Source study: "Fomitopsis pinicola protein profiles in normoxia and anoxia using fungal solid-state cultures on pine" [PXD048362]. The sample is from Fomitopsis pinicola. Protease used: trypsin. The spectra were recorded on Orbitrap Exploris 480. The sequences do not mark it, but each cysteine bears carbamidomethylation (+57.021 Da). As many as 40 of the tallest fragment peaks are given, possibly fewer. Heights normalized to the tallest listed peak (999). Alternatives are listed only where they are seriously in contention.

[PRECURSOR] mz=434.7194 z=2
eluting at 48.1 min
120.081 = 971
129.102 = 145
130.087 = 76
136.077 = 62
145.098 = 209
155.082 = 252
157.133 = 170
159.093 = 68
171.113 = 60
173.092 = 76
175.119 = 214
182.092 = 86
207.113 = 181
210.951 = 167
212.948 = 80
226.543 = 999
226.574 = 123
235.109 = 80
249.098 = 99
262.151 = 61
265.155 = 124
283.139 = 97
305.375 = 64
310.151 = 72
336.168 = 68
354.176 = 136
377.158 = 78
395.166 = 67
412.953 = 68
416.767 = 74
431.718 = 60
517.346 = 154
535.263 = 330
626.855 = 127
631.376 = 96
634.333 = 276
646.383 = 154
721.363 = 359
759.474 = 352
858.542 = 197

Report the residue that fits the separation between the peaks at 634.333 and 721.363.
It works out to 87.030, which fits serine (S) (residue mass 87.032).

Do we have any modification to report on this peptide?
Modifications to report: none.

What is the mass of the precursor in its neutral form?
867.424 Da; that is (m/z − 1.00728) times 2.

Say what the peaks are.
y1 (175.119), y2 (262.151), y4 (535.263), y5 (634.333), y6 (721.363), b2 (235.109), a2 (207.113), imm(F) (120.081), imm(W) (159.093)

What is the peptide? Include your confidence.
- FSVSWSR [98%]

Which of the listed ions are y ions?
y1, y2, y4, y5 and y6.

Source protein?
beta-glucosidase (FOMPIDRAFT_48442, S8E1Z4, Fomitopsis schrenkii), residues 76 to 82.

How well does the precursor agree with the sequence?
By calculation the m/z is 434.7192, which means an error of +0.4 ppm.